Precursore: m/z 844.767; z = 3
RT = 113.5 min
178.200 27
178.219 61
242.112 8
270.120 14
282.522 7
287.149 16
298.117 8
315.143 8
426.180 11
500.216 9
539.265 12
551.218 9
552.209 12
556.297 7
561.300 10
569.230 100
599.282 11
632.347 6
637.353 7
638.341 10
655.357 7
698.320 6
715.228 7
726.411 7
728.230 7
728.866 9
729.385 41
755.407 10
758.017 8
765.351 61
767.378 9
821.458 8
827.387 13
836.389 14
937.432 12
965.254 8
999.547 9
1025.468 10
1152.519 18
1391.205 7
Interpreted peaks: 270.120 y2; 287.149 a2; 298.117 b2-NH3; 315.143 b2; 426.180 b4-NH3; 539.265 b5-NH3; 551.218 y5-H2O; 552.209 y5-NH3; 556.297 b5; 561.300 b10-H2O^2; 569.230 y5; 632.347 b12-H2O^2; 637.353 b6-H2O; 638.341 b6-NH3; 655.357 b6; 765.351 y7; 767.378 b7-NH3; 836.389 y8; 937.432 y9; 1152.519 y12
Possible peptides:
- QWAGLVEKVQAAVGASTAPVPSDNH	0.90
Molecular formula: C111H174N32O36 | Calculated monoisotopic mass: 2531.2769 Da | Intensity explained: 56% | Bonds covered: 9 of 24 | Protein: Apolipoprotein E (APOE, Q28502) | Protein positions: 271-295 | Residues the ladder does not order: Q1-W2, A3-L5, E7-V13, G14-S16, P19-V20, P21-D23, N24-H25

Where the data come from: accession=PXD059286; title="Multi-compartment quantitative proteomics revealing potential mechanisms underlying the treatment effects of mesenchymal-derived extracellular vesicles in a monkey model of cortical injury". The origin of the sample is Macaca mulatta. The enzyme used for digestion was trypsin. Fragmentation: HCD; instrument: Orbitrap Fusion Lumos.